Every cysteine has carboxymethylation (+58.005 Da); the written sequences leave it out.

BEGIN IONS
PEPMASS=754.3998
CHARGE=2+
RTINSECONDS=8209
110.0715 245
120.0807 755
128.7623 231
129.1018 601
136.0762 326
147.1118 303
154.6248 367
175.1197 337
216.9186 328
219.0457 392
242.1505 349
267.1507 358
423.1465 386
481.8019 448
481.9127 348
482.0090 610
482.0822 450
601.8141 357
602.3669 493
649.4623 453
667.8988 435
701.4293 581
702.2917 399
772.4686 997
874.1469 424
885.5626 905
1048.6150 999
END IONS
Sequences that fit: {"GCLQYLAVLNLSR": "very strong"}
Theoretical neutral mass: 1506.7864 Da
Precursor mass error: -0.9 ppm
Intensity explained: 39%
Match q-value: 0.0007
Protein match: F-actin-uncapping protein LRRC16A (CARMIL1, Q5VZK9)
Taxon: Homo sapiens
Measured neutral mass: 1506.785 Da
Order taken from the database: G1-C2, L3-Q4, L9-S12
Peak identities: 175.1197 y1 | 602.3669 y5 | 701.4293 y6 | 772.4686 y7 | 885.5626 y8 | 1048.6150 y9 | 219.0457 b2 | 136.0762 imm. Y

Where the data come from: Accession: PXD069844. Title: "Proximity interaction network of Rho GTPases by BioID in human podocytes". Organism of origin: Homo sapiens. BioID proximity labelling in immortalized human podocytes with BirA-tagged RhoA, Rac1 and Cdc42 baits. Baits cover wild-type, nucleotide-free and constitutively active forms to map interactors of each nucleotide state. Conditions of this sample: material: immortalized podocytes, streptavidin pulldown; treatment: BioID bait Rac1; genotype: nucleotide-free mutant. Proteins were proteolysed with trypsin. Measurements were performed with Orbitrap Fusion as the instrument.